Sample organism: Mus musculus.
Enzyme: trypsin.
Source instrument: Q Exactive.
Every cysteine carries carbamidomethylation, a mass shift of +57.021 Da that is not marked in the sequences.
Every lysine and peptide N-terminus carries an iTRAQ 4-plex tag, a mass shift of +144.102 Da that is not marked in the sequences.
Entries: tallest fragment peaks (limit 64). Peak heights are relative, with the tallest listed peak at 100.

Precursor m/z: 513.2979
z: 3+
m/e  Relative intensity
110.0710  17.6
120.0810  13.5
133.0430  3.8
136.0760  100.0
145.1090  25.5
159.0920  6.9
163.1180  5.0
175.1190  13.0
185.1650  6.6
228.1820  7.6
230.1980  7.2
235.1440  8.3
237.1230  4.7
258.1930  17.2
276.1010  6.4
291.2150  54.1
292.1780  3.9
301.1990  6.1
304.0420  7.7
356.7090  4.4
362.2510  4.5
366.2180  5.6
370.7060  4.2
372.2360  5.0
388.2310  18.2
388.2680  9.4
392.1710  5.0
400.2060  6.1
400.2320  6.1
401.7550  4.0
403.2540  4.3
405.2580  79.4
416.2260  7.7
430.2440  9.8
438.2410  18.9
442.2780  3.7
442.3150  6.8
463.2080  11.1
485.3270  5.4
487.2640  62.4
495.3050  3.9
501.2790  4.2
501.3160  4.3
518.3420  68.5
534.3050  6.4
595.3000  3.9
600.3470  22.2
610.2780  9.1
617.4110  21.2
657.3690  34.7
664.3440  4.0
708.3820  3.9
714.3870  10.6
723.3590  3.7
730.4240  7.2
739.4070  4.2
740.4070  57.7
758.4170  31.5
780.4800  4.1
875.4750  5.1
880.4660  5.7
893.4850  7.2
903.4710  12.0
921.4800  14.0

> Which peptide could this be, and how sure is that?
LGGDLGTYVINK - 0.99

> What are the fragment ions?
136.0760 (imm. Y); 145.1090 (whole tag); 230.1980 (a1); 258.1930 (b1); 291.2150 (y1); 372.2360 (b3); 388.2310 (y2-NH3); 405.2580 (y2); 487.2640 (b4); 501.3160 (y3-NH3); 518.3420 (y3); 600.3470 (b5); 617.4110 (y4); 657.3690 (b6); 730.4240 (a7); 740.4070 (b7-H2O); 758.4170 (b7); 780.4800 (y5); 893.4850 (a8); 903.4710 (b8-H2O); 921.4800 (b8)

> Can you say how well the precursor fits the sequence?
The deviation from the calculated m/z of 513.2991 is -2.4 ppm.

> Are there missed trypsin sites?
No, none.

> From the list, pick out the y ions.
y1, y2, y3, y4 and y5.